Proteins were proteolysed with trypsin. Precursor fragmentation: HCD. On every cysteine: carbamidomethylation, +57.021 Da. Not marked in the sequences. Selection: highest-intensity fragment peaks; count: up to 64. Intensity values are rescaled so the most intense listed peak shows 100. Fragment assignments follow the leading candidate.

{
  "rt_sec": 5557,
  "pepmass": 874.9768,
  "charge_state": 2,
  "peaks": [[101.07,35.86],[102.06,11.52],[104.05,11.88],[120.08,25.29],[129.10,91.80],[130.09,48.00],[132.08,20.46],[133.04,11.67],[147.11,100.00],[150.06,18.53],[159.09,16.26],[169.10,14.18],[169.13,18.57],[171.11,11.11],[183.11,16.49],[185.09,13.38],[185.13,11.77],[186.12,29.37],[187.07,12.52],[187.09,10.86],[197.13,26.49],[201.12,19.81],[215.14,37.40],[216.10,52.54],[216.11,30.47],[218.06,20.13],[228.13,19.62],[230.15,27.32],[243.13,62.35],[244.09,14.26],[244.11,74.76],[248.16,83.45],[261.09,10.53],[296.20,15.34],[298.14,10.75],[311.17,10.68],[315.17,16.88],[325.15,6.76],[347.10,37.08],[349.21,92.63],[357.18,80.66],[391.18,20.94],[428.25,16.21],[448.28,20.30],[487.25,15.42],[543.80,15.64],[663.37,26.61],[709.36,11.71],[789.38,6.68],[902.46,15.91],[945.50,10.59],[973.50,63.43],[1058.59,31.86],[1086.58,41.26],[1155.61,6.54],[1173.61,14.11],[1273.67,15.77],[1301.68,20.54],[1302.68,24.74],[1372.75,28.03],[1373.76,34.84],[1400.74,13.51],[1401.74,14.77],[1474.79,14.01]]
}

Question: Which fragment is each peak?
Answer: 147.11 y1; 248.16 y2; 349.21 y3; 448.28 y4; 663.37 y6; 244.11 b2; 391.18 b3; 789.38 b7; 902.46 b8; 973.50 b9; 487.25 b9^2; 1086.58 b10; 543.80 b10^2; 1173.61 b11; 1301.68 b12; 1400.74 b13; 129.10 y1-H2O; 130.09 y1-NH3; 230.15 y2-H2O; 1155.61 b11-H2O; 216.11 a2; 945.50 a9; 1058.59 a10; 1273.67 a12; 1372.75 a13; 183.11 int. IS-H2O; 185.13 int. LA; 201.12 int. IS; 216.10 int. SQ; 228.13 int. NL; 315.17 int. SQV; 428.25 int. ISQV; 101.07 imm Q; 120.08 imm F; 159.09 imm W; 1302.68 b12+i; 1373.76 a13+i; 1401.74 b13+i

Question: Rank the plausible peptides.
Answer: GWFAGRNLAISQVTTK (confident)